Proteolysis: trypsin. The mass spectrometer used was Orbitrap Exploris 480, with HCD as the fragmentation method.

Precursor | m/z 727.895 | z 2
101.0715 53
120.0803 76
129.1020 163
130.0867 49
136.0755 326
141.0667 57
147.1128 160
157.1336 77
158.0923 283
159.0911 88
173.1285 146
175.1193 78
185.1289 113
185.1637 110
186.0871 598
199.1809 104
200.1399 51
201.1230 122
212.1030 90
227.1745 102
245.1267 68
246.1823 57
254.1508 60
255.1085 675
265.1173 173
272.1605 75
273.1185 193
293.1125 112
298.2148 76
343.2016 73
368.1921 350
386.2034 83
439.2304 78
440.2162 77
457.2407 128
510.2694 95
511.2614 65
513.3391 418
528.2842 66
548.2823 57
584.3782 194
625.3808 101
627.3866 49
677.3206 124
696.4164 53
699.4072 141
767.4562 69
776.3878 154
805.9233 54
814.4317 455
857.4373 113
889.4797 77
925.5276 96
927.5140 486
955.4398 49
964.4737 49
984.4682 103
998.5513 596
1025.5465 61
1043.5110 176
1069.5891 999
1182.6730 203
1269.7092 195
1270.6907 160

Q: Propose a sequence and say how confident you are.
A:
1) NASIAALDDAPGLVK, probability 99%

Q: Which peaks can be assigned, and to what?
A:
m/z 129.1020: y1-H2O
m/z 130.0867: y1-NH3
m/z 147.1128: y1
m/z 157.1336: int. IA-CO
m/z 158.0923: a2
m/z 173.1285: int. SI-CO
m/z 185.1289: int. IA
m/z 186.0871: b2
m/z 201.1230: int. SI
m/z 245.1267: a3
m/z 246.1823: y2
m/z 254.1508: int. ASI-H2O
m/z 255.1085: b3-H2O
m/z 272.1605: int. ASI
m/z 273.1185: b3
m/z 368.1921: b4-H2O
m/z 386.2034: b4
m/z 439.2304: b5-H2O
m/z 440.2162: b5-NH3
m/z 457.2407: b5
m/z 510.2694: b6-H2O
m/z 513.3391: y5
m/z 584.3782: y6
m/z 699.4072: y7
m/z 814.4317: y8
m/z 927.5140: y9
m/z 998.5513: y10
m/z 1069.5891: y11
m/z 1182.6730: y12
m/z 1269.7092: y13
Probably mixed in: LLAYIDNDVEISAAAPGKPAR, 3+, precursor 728.73. Ions: y1 175.1193, b2 227.1745, b3 298.2148, y6 625.3808, y7 696.4164, y8 767.4562, y10 925.5276